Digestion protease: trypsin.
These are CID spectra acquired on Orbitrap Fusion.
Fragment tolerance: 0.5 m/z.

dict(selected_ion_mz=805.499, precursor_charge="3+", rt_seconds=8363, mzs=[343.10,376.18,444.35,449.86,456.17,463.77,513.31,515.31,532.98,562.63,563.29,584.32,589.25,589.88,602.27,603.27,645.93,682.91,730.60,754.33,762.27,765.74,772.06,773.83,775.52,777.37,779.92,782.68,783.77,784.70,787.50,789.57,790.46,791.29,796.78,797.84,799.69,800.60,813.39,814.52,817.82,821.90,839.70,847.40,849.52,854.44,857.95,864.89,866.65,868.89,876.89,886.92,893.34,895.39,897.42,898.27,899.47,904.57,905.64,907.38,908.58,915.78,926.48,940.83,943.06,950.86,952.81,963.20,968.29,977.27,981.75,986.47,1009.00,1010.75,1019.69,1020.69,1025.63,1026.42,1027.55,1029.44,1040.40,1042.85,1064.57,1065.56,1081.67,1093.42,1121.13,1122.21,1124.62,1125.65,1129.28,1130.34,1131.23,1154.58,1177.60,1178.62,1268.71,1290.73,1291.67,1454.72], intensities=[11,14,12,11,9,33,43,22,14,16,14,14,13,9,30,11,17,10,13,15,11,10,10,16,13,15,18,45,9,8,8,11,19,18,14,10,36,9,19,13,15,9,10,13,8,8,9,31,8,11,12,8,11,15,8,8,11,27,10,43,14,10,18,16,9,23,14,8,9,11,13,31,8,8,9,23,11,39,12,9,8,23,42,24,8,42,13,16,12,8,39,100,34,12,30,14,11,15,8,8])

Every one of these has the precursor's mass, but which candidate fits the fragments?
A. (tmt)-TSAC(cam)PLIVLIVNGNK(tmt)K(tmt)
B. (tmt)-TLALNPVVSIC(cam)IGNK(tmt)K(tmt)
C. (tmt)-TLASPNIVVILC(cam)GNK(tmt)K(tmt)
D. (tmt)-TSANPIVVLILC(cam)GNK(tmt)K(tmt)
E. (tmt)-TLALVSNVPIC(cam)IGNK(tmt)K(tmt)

(tmt)-TLASPNIVVILC(cam)GNK(tmt)K(tmt), listed as C. For the b and y ions, the match counts are 6 for A, 15 for B, 21 for C, 16 for D and 17 for E.

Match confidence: very strong
Fragment ions: 376.18 = y1, 463.77 = b7++ or y8+++, 513.31 = b8++, 515.31 = b3, 584.32 = b4-H2O, 602.27 = b4, 603.27 = b4 iso1, 775.52 = b13-H2O++, 799.69 = precursor-H2O+++, 813.39 = b6, 847.40 = y3, 904.57 = y4, 905.64 = y4 iso1, 907.38 = y12++, 926.48 = b7, 986.47 = y14++, 1025.63 = b8, 1042.85 = y15++, 1064.57 = y5, 1065.56 = y5 iso1, 1124.62 = b9, 1125.65 = b9 iso1, 1177.60 = y6, 1178.62 = y6 iso1, 1290.73 = y7, 1291.67 = y7 iso1